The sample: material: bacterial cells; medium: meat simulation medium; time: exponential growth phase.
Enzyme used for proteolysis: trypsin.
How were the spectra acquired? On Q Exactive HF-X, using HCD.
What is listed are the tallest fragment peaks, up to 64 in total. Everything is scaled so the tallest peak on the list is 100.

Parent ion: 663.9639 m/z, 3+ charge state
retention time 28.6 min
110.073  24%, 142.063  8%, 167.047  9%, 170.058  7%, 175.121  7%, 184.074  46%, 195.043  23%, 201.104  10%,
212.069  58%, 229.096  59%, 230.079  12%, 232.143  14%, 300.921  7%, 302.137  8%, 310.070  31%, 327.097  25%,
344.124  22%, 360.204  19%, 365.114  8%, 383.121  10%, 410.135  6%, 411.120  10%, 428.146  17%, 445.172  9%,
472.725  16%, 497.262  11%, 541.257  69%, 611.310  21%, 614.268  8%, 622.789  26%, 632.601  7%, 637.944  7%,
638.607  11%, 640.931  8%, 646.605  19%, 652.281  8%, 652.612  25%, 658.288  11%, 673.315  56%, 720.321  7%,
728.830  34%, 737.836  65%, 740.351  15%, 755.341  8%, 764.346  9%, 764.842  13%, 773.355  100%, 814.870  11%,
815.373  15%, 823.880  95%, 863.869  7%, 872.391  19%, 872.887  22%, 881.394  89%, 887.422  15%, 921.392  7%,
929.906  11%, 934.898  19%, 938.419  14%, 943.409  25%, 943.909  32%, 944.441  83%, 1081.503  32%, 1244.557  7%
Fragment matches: 175.121 y1 +R; 232.143 y2 +G; 360.204 y3 +Q; 497.262 y4 +H; 611.310 y5 +N; 740.351 y6 +E; 887.422 y7 +F; 944.441 y8 +G; 472.725 y8++; 1081.503 y9 +H; 541.257 y9++; 622.789 y10++ +Y; 673.315 y11++ +T; 737.836 y12++ +E; 773.355 y13++ +A; 823.880 y14++ +T; 881.394 y15++ +D; 938.419 y16++ +N; 229.096 b2 +NN; 344.124 b3 +D; 445.172 b4 +T; 728.830 y12-H2O++; 764.346 y13-H2O++; 764.842 y13-NH3++; 814.870 y14-H2O++; 815.373 y14-NH3++; 872.391 y15-H2O++; 872.887 y15-NH3++; 929.906 y16-NH3++; 212.069 b2-NH3; 327.097 b3-NH3; 428.146 b4-NH3; 201.104 a2; 658.288 parent-NH3+++; 230.079 ND internal; 302.137 TAE internal; 110.073 imm H
Best match: NNDTAETYHGFENHQGR [high]
Theoretical neutral mass: 1988.8361 Da | Precursor mass error: +16.9 ppm | Share of listed intensity explained: 76% | Bond coverage: 16 of 16 | Protein: Lipid II isoglutaminyl synthase (glutamine-hydrolyzing) subunit GatD (gatD, A0AB35G1G4) | Species: Leuconostoc gelidum